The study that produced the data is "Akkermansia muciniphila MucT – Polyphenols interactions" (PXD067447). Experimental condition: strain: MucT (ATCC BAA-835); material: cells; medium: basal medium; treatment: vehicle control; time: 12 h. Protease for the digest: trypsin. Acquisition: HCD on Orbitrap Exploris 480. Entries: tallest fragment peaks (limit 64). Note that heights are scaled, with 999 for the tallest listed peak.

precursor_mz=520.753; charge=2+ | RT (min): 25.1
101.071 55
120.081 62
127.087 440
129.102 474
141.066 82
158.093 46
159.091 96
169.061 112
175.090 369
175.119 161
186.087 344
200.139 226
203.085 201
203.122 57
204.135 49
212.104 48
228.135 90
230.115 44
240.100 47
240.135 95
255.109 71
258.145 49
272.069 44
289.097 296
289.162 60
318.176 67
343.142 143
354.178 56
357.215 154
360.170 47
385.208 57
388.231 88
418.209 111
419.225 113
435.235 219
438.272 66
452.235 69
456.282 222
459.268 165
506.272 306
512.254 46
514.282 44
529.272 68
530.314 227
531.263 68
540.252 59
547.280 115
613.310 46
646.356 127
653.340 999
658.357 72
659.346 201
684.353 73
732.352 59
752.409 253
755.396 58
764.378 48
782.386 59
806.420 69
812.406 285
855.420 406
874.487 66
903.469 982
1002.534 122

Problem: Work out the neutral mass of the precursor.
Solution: Subtract 1.00728 from the m/z and multiply the result by 2: 1039.491 Da.

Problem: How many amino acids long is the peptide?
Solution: 9 residues in total.

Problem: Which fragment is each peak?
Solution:
175.119,y_1
435.235,y_3
506.272,y_4
653.340,y_5
752.409,y_6
855.420,y_7
186.087,b_2
289.097,b_3
418.209,y_3-NH3
169.061,b_2-NH3
272.069,b_3-NH3
158.093,a_2
120.081,imm F

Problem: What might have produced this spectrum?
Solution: ANCVFAPYR
Reliability: almost certain, 99%
Looks chimeric with: AMVEKVPFEAAVNR [z=3] - b_2 203.085, y_2 289.162, y_3 388.231, y_4 459.268, b_6 658.357, y_6 659.346, y_7 806.420, y_8 903.469, y_9 1002.534